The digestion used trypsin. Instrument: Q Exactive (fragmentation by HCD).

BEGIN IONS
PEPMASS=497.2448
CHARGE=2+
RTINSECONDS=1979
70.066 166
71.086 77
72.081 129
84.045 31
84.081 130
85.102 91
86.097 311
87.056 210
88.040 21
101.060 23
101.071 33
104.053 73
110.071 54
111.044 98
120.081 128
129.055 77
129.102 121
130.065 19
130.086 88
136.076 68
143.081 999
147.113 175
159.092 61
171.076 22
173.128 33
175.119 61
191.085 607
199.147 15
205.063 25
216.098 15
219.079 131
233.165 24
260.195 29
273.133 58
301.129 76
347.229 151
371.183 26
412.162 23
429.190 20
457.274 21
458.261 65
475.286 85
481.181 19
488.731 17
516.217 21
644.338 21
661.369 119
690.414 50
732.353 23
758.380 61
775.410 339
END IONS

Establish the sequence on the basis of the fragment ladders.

The precursor has m/z 497.2448 and charge 2+, which gives a neutral mass of 992.475 Da.

Here is the y series, read from the C-terminus and starting from water plus a proton (19.018):
y1 147.113: +128.095 = K
y2 260.195: +113.082 = L/I
y3 347.229: +87.034 = S
y4 475.286: +128.057 = Q
y5 661.369: +186.083 = W
y6 775.410: +114.041 = N
Step from the last y ion to MH+: 218.07 = possibly A + M(+15.99), or M + S

Combined: (218.07 Da)NWQSLK. These steps give only the mass of each gap. Any L could be I.

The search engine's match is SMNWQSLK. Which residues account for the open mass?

218.07 Da is SM, whose residues add up to 218.073.
Total: 992.475 Da calculated, 992.475 Da from the precursor.

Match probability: 0.99
Fragment assignments: 147.113 y1, 260.195 y2, 347.229 y3, 475.286 y4, 661.369 y5, 775.410 y6, 219.079 b2, 129.102 y1-H2O, 130.086 y1-NH3, 457.274 y4-H2O, 458.261 y4-NH3, 644.338 y5-NH3, 758.380 y6-NH3, 191.085 a2, 488.731 p-NH3 2+, 216.098 QS internal, 273.133 NW-CO internal, 301.129 NW internal, 429.190 NWQ internal, 516.217 NWQS internal, 84.045 imm(Q-NH3), 84.081 imm(K-NH3), 86.097 imm(L/I), 87.056 imm(N), 101.071 imm(Q), 104.053 imm(M), 159.092 imm(W)